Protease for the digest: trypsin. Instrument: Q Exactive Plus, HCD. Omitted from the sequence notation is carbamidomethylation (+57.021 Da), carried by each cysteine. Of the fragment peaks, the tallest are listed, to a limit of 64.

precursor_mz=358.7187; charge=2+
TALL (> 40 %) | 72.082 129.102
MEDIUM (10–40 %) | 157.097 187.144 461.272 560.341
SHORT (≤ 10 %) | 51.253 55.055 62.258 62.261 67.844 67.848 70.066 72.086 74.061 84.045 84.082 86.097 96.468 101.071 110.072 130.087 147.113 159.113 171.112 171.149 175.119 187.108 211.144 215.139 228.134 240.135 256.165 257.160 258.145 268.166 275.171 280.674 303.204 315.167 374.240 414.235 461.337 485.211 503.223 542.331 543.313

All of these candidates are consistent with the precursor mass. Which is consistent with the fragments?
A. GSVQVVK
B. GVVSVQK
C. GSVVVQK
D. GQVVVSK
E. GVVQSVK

Selected: B, GVVSVQK. b and y ions matched: 1 for A, 8 for B, 3 for C, 1 for D and 6 for E.

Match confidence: 99%
Peak annotations: 72.08 [immonium V], 84.05 [immonium Q-NH3], 84.08 [immonium K-NH3], 101.07 [immonium Q], 129.10 [a2+], 130.09 [y1-NH3+], 147.11 [y1+], 157.10 [b2+], 159.11 [int(VS-CO)], 187.11 [int(VS)], 228.13 [int(VQ)], 256.17 [b3+], 257.16 [y2-H2O+], 258.15 [y2-NH3+], 275.17 [y2+], 280.67 [y5++], 315.17 [int(SVQ)], 374.24 [y3+], 414.24 [int(VSVQ)], 461.27 [y4+], 542.33 [y5-H2O+], 543.31 [y5-NH3+], 560.34 [y5+]